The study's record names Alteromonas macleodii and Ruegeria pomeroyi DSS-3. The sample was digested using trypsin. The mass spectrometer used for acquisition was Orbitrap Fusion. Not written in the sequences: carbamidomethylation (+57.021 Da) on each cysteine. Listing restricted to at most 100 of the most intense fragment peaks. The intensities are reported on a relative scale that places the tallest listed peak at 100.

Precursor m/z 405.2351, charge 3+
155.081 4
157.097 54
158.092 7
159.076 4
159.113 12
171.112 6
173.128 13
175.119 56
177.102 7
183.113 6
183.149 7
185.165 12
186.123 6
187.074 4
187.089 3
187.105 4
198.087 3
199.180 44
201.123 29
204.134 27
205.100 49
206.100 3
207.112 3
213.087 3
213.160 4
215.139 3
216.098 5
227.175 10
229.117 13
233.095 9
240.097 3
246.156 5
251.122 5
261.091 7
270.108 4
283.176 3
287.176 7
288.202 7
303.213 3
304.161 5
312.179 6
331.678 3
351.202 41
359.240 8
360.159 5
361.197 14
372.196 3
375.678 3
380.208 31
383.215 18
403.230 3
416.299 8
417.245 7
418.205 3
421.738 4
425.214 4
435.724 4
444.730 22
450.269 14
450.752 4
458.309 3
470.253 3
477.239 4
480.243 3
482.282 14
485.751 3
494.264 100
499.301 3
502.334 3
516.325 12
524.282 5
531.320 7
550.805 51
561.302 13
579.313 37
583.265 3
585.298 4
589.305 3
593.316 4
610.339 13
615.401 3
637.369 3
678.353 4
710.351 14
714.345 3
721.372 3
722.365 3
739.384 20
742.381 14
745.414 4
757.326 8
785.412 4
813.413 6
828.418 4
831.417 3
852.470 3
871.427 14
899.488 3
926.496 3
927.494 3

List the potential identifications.
1. LLVEGERLER [99%]

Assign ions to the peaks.
158.092 = y1-NH3; 175.119 = y1; 199.180 = a2; 227.175 = b2; 287.176 = y4++; 304.161 = y2; 380.208 = y6++; 417.245 = y3; 435.724 = y7-H2O++; 444.730 = y7++; 485.751 = y8-NH3++; 494.264 = y8++; 550.805 = y9++; 742.381 = y6-NH3; 871.427 = y7-NH3
Probable co-eluting peptide: FGASIEQVAHR (3+, m/z 405.55): 312.179 = y2; 383.215 = y3; 482.282 = y4; 610.339 = y5; 739.384 = y6; 852.470 = y7